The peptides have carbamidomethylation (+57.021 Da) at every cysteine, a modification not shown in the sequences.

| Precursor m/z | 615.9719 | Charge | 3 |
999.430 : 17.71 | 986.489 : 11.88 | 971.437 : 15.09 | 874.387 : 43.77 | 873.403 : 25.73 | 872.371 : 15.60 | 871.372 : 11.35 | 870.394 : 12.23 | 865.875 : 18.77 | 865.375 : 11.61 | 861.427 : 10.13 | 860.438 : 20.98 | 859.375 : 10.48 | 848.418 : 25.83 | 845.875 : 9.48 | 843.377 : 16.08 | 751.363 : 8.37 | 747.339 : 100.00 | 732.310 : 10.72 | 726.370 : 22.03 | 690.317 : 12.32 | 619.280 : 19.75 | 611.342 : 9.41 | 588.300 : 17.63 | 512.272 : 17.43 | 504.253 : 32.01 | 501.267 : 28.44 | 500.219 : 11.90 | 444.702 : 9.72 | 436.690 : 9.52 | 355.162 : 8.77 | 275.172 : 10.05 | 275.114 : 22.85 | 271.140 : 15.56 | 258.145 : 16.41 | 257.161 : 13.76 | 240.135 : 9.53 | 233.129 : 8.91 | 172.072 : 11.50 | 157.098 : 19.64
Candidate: PATLEVDM[Oxidation]IIGADGANSR
P(correct): 0.99
Modified residues: oxidation on M8; Molecular formula: C76H128N22O29S; Calculated monoisotopic mass: 1844.8938 Da; Precursor mass error: +0.0 ppm; Explained intensity: 35%; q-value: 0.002; From protein: Geranylgeranyl diphosphate reductase, chloroplastic (CHLRE_01g050950v5, A8HNE8); Residues: 222-239; Precursor neutral mass: 1844.894 Da; Residues the ladder does not order: P1-E5, G14-R18
Peak identities: y5 504.253, y6 619.280, y7 690.317, y8 747.339, b5 512.272, b6 611.342, b7 726.370, b8 873.403, b9 986.489

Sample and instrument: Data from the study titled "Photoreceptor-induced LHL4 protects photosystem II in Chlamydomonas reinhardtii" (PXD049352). The sample material stems from Chlamydomonas reinhardtii. Digestion protease: trypsin. Source instrument: Orbitrap Exploris 480.